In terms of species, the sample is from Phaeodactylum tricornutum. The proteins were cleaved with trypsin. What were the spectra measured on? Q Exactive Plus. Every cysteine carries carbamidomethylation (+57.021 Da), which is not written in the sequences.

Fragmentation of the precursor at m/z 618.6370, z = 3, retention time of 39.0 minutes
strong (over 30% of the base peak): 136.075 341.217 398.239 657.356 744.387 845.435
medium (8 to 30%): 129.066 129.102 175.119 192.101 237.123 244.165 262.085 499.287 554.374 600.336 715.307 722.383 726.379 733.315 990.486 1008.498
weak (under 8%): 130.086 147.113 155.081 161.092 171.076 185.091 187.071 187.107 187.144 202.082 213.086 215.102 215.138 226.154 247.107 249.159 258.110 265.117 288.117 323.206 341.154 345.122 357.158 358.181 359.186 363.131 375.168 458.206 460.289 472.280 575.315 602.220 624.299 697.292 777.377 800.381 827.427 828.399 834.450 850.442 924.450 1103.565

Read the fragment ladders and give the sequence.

The 3+ precursor ion, m/z 618.6370, has neutral mass 1852.889 Da.

y series | from C-terminus | start H2O + H+ (19.018):
y1 147.113: +128.095 = K
y2 244.165: +97.052 = P
y3 341.217: +97.052 = P
y4 398.239: +57.022 = G
y5 499.287: +101.048 = T
y6 600.336: +101.049 = T
y7 657.356: +57.020 = G
y8 744.387: +87.031 = S
y9 845.435: +101.048 = T
y10 1008.498: +163.063 = Y
Gap between the last y ion and the whole peptide (MH+): 845.40 = unidentified residues

b series, N-terminal end first, starting from the mass of a proton (1.007):
b? 129.066: +128.059 = a gap that could be Q, or A + G
b? 258.110: +129.044 = E
b? 733.315: +475.205 = unidentified residues

Given the precursor mass, the b ion at 733.315 and the y ion at 1008.498 break bonds that are 113.09 apart: L/I

Result: [128.059]E[475.205]LYTSGTTGPPK, incomplete where a mass is shown. Read L as L or I.

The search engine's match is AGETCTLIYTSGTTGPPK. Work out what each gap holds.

AG weighs 128.059, for the gap of 128.059.
TC[Carbamidomethyl]TL weighs 475.210, for the gap of 475.205.
Calculated mass 1852.888 Da; observed 1852.889 Da.

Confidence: 99%
Peak labels: 129.066 (b2) | 129.102 (y1-H2O) | 130.086 (y1-NH3) | 136.075 (imm Y) | 147.113 (y1) | 155.081 (int. GP) | 187.071 (int. GE) | 187.144 (int. TL-CO) | 215.138 (int. TL) | 226.154 (y2-H2O) | 237.123 (int. YT-CO) | 244.165 (y2) | 247.107 (int. YT-H2O) | 258.110 (b3) | 262.085 (int. TC) | 265.117 (int. YT) | 288.117 (int. GET) | 323.206 (y3-H2O) | 341.217 (y3) | 345.122 (int. TCT-H2O) | 357.158 (int. CTL-H2O) | 363.131 (int. TCT) | 375.168 (int. CTL) | 398.239 (y4) | 499.287 (y5) | 600.336 (y6) | 602.220 (b6-H2O) | 657.356 (y7) | 715.307 (b7-H2O) | 726.379 (y8-H2O) | 733.315 (b7) | 744.387 (y8) | 827.427 (y9-H2O) | 845.435 (y9) | 990.486 (y10-H2O) | 1008.498 (y10) | 1103.565 (y11-H2O)